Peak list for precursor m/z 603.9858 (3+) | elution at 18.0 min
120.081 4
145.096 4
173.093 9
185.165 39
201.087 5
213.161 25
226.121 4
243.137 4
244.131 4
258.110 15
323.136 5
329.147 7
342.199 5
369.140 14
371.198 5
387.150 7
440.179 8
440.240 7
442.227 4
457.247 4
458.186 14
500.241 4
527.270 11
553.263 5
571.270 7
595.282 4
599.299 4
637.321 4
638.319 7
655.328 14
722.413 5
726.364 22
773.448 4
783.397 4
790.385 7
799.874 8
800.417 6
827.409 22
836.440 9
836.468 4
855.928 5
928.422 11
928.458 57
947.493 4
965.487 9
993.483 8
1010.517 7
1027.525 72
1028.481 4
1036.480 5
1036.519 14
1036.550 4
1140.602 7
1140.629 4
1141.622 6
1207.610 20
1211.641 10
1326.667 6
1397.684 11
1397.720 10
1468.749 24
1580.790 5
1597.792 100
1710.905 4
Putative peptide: VIEAADAIVTTAQSHQR
Confidence in the match: very high, 99%
Close rivals: n/a
Mods: none | Molecular formula: C76H128N24O27 | Theoretical neutral mass: 1808.9381 Da | Precursor mass error: -1.4 ppm | Explained intensity: 68%
Ions assigned:
1597.792: y15
1027.525: y9
928.458: y8
185.165: a2
213.161: b2
1468.749: y14
726.364: y6
827.409: y7
258.110: int. AAD
655.328: y5
527.270: y4
1397.720: y13
1211.641: y11
173.093: int. TA
440.240: y3
387.150: int. EAAD
790.385: y15-H2O++
1140.602: y10
1010.517: y9-NH3
329.147: int. AADA
1326.667: y12
342.199: b3
201.087: int. EA
1580.790: y15-NH3
855.928: y16++
1710.905: y16
637.321: y5-H2O
599.299: b6
145.096: int. TA-CO

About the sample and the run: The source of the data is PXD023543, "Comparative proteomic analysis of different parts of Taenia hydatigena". The sample originates from Taenia hydatigena. The study compares the proteomes of two parts of the larval cyst (Cysticercus tenuicollis) of the canine tapeworm Taenia hydatigena: the scolex (CS) and the cyst without the scolex (CWS). The cysts were collected from the mesentery of slaughtered sheep and profiled by label-free LC-MS/MS, with selected proteins validated by Western blotting. Protease for the digest: trypsin. MS instrument: TripleTOF 5600.